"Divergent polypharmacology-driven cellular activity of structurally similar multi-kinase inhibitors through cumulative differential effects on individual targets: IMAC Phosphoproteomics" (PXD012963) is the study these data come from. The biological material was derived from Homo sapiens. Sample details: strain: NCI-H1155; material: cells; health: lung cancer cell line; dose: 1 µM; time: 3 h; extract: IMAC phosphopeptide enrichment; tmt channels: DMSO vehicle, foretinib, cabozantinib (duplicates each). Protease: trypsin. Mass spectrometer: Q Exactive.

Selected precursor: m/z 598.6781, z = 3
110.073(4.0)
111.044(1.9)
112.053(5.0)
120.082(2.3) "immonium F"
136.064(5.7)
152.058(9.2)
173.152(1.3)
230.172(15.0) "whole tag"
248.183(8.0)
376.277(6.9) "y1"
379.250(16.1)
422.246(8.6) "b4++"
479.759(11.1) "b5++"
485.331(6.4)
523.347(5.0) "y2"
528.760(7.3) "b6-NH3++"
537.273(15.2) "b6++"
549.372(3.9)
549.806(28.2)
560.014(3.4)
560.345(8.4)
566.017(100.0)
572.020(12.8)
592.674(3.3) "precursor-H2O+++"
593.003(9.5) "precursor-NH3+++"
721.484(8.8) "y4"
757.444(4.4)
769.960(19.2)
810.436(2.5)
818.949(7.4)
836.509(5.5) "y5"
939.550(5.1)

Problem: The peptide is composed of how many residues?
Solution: Residues: 10.

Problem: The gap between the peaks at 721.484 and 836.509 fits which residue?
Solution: They sit 115.025 apart, and that matches aspartate (D) (residue mass 115.027).

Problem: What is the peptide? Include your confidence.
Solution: [+229.1629]-RRWDDDVVFK[+229.1629]
Match probability: 99%

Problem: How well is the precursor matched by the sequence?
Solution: Calculated m/z 598.6736 implies an error of +7.5 ppm.